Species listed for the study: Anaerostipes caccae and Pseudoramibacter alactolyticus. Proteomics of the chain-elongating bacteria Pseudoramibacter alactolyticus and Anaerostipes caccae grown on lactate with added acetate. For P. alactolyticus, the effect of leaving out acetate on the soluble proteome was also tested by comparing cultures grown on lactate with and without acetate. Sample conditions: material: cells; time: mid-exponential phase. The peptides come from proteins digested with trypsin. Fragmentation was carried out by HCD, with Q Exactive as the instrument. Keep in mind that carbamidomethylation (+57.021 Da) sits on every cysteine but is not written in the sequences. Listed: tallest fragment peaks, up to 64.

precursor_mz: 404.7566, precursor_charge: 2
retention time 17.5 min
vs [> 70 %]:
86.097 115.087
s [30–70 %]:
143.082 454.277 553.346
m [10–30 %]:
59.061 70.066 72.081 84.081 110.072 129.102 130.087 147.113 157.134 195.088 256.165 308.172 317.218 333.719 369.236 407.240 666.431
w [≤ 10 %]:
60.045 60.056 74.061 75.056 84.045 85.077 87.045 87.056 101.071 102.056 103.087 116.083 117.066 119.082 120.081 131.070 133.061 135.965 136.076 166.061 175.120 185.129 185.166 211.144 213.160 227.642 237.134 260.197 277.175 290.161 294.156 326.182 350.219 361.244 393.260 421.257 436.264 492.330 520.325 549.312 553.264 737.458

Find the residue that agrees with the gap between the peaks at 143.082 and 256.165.
The spacing comes out at 113.083. That corresponds to leucine or isoleucine (L/I), residue mass 113.084.

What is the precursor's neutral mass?
Evaluating 2 × (m/z − 1.00728) gives 807.499 Da.

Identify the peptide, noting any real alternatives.
  AALVHGLK [99%]

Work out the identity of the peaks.
86.097 immonium L/I, 115.087 a2, 454.277 y4, 143.082 b2, 553.346 y5, 666.431 y6, 72.081 immonium V, 129.102 y1-H2O, 147.113 y1, 110.072 immonium H, 317.218 y3, 84.081 immonium K-NH3, 333.719 y6^2, 369.236 y7^2, 157.134 int(AL-CO), 407.240 int(LVHG), 130.087 y1-NH3, 195.088 int(HG), 256.165 b3, 308.172 int(HGL), 260.197 y2, 185.166 int(LV-CO), 185.129 int(AL), 436.264 y4-H2O, 350.219 int(LVH), 277.175 y5^2, 237.134 int(VH), 294.156 int(VHG), 227.642 y4^2, 549.312 b6, 213.160 int(LV), 421.257 int(ALVH)

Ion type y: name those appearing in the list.
y1, y2, y3, y4, y5, y6 and y7.

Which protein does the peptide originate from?
Small ribosomal subunit protein uS11 (rpsK, B0MGW2, Anaerostipes caccae), residues 74 to 81.

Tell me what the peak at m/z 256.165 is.
The peak at m/z 256.165 is the ion b3, which here means the first 3 residues (AAL), charge 1+.

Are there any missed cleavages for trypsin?
Count: 0.